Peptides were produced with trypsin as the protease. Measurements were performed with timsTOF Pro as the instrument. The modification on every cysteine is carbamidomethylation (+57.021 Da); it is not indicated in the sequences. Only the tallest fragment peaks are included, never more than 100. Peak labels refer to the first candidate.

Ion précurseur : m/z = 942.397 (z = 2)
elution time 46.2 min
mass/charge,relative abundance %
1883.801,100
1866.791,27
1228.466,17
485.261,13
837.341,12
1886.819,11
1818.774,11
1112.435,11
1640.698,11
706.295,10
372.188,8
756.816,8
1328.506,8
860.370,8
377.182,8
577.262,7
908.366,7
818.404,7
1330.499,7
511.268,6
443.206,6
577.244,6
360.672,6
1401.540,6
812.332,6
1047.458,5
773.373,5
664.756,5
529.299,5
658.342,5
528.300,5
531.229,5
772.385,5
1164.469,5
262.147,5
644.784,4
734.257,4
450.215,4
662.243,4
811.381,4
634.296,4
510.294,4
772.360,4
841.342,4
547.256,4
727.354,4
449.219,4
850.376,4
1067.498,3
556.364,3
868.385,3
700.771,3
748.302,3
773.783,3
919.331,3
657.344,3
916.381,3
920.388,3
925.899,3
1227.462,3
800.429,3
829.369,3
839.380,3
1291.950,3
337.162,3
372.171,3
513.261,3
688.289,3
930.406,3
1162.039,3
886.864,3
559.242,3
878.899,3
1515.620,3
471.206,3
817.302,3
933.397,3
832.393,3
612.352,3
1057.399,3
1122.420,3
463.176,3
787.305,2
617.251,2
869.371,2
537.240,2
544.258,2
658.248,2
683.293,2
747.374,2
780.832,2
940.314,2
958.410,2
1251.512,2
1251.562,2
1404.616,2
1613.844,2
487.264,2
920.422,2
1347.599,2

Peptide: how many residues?
Residue count: 17.

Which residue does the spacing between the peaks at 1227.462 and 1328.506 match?
The step is 101.044; threonine (T) has residue mass 101.048 and matches it.

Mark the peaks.
262.147 = y2 | 377.182 = y3 | 577.262 = y5 | 706.295 = y6 | 837.341 = y7 | 908.366 = y8 | 1112.435 = y10 | 1227.462 = y11 | 1328.506 = y12 | 664.756 = y12^2 | 756.816 = y14^2 | 372.171 = b3 | 485.261 = b4 | 657.344 = b6 | 772.385 = b7 | 1047.458 = b10 | 559.242 = y5-H2O | 688.289 = y6-H2O | 748.302 = y14-NH3^2 | 812.332 = y15-H2O^2 | 811.381 = b8-H2O | 958.410 = b9-H2O | 933.397 = parent-H2O^2 | 1883.801 = parent

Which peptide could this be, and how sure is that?
LEELATDGM(+15.99)AMEEADSR
Assignment confidence: 0.99

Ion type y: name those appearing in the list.
y2, y3, y5, y6, y7, y8, y10, y11, y12 and y14.

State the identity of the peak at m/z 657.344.
m/z 657.344 is due to b6, that is, the first 6 residues (LEELAT), charge 1+.